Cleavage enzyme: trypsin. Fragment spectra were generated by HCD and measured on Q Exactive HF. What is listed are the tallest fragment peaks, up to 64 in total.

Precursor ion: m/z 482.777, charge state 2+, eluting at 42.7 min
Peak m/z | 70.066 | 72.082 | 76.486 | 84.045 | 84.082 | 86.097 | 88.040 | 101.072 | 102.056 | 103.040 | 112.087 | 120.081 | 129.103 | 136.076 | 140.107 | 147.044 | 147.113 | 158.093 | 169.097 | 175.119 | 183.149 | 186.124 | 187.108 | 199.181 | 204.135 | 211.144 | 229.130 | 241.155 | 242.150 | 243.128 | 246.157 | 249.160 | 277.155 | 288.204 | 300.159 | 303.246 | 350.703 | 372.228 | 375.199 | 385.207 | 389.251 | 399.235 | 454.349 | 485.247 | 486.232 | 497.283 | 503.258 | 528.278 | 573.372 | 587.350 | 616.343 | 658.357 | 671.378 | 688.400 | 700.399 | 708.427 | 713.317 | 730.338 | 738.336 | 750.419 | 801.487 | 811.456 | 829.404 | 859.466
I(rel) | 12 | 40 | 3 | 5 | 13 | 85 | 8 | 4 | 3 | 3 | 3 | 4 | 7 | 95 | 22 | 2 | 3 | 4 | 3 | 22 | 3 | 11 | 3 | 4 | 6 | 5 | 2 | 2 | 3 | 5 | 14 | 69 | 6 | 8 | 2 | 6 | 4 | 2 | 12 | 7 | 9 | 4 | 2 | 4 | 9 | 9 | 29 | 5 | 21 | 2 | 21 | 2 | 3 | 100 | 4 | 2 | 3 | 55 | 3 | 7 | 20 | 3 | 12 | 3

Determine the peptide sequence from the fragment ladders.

Precursor m/z 482.777, charge 2+, neutral mass 963.539 Da.

y series from the C-terminal end, starting value H2O + H+ (19.018):
y1 175.119: +156.101 = R
y2 288.204: +113.085 = L/I
y3 389.251: +101.047 = T
y? 573.372: +184.121 = tentatively A + L/I, order unknown
y? 688.400: +115.028 = D
y? 801.487: +113.087 = L/I
Subtract the last y ion from the whole peptide (MH+): 163.06 = Y

So far the sequence reads YLD<gap 184.121>TLR, with masses in place of the unread parts. Each L may be isoleucine.

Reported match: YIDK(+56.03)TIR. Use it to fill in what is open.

- K(+56.03): calculated 184.121, observed 184.121
Its calculated mass is 963.539 Da, and the precursor gives 963.539.

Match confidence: probable
Identified fragments: 175.119 = y1; 288.204 = y2; 389.251 = y3; 573.372 = y4; 688.400 = y5; 801.487 = y6; 277.155 = b2; 158.093 = y1-NH3; 372.228 = y3-NH3; 671.378 = y5-NH3; 249.160 = a2; 300.159 = DK(+56.03) internal; 86.097 = imm(L/I); 88.040 = imm(D); 112.087 = imm(R-NH3); 136.076 = imm(Y)